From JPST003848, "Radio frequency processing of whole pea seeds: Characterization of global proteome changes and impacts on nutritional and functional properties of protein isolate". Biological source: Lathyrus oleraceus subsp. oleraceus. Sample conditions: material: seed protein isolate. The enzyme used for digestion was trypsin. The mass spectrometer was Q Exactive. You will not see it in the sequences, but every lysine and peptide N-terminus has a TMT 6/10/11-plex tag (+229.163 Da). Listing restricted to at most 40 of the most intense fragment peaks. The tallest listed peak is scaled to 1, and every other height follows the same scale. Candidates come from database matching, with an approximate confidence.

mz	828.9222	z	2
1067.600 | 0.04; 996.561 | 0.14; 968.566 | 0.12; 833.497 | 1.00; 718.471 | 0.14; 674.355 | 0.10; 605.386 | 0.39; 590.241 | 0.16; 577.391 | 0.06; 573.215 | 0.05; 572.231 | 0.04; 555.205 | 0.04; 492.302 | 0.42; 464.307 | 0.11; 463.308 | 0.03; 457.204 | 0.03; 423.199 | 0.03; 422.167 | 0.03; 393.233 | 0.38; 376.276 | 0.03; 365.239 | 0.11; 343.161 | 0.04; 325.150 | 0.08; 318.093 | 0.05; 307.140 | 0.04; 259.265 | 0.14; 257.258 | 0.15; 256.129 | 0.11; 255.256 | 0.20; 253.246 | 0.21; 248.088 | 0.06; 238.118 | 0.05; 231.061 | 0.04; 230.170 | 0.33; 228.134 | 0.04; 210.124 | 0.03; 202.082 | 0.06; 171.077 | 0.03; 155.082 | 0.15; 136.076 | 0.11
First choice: YVLLDYAPGTSND
Probability: 99%
Mods: only the fixed ones | Formula: C72[13C]4H114N15[15N]O25 | Theoretical neutral mass: 1655.8246 Da | Precursor mass error: +3.2 ppm | Cleavage: one end was not made by the enzyme | Order taken from the database: P8-S11, N12-D13
Assignments:
1067.600 | 0.04 <b7>; 996.561 | 0.14 <b6>; 968.566 | 0.12 <a6>; 833.497 | 1.00 <b5>; 718.471 | 0.14 <b4>; 674.355 | 0.10 <none>; 605.386 | 0.39 <b3>; 590.241 | 0.16 <y6>; 577.391 | 0.06 <a3>; 573.215 | 0.05 <y6-NH3>; 572.231 | 0.04 <y6-H2O>; 555.205 | 0.04 <none>; 492.302 | 0.42 <b2>; 464.307 | 0.11 <a2>; 463.308 | 0.03 <none>; 457.204 | 0.03 <internal-PGTSN>; 423.199 | 0.03 <none>; 422.167 | 0.03 <none>; 393.233 | 0.38 <b1>; 376.276 | 0.03 <none>; 365.239 | 0.11 <a1>; 343.161 | 0.04 <internal-PGTS>; 325.150 | 0.08 <none>; 318.093 | 0.05 <y3-NH3>; 307.140 | 0.04 <none>; 259.265 | 0.14 <none>; 257.258 | 0.15 <none>; 256.129 | 0.11 <internal-PGT>; 255.256 | 0.20 <none>; 253.246 | 0.21 <none>; 248.088 | 0.06 <y2>; 238.118 | 0.05 <internal-PGT-H2O>; 231.061 | 0.04 <y2-NH3>; 230.170 | 0.33 <intact tag>; 228.134 | 0.04 <none>; 210.124 | 0.03 <none>; 202.082 | 0.06 <internal-SN>; 171.077 | 0.03 <none>; 155.082 | 0.15 <internal-PG>; 136.076 | 0.11 <imm. Y>